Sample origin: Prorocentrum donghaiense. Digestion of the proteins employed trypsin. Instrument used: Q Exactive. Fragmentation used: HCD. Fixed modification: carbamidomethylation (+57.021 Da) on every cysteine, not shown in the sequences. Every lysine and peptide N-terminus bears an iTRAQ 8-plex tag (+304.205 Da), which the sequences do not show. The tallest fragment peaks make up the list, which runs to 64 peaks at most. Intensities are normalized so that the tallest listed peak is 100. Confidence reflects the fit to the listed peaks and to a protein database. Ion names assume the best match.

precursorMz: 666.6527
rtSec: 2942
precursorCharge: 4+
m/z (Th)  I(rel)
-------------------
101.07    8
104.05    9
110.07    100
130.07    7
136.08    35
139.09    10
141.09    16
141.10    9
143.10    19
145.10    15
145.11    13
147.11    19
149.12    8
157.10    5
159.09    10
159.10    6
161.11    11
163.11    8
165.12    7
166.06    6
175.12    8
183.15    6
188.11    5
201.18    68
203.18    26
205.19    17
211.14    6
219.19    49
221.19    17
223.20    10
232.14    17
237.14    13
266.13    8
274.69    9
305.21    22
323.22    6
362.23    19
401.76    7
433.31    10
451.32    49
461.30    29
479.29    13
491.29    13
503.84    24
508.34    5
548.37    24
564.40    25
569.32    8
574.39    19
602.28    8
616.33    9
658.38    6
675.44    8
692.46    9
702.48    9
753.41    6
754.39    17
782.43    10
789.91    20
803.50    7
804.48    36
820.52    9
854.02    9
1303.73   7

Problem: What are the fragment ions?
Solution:
101.07,imm(Q)
110.07,imm(H)
305.21,cleaved tag
362.23,b(1)+
433.31,a(2)+
451.32,y(1)+
461.30,b(2)+
479.29,y(5)++
503.84,b(4)++
564.40,y(2)+
574.39,b(3)+
602.28,PLFED internal
675.44,y(3)-NH3+
692.46,y(3)+
803.50,y(4)-NH3+
804.48,b(9)++
820.52,y(4)+
854.02,b(10)++

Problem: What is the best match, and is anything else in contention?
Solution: GVIKPLFEDVHQQLK
ID confidence: 0.99
Other candidates: -

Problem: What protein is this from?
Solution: Sec7/BIG1-like C-terminal domain-containing protein (PCOR1329_LOCUS8599, A0ABN9Q781, Prorocentrum cordatum), residues 8 to 22.

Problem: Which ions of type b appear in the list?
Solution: b1, b2, b3, b4, b9 and b10.

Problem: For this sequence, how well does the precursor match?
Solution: Error in ppm: -4.6 (calculated m/z 666.6557).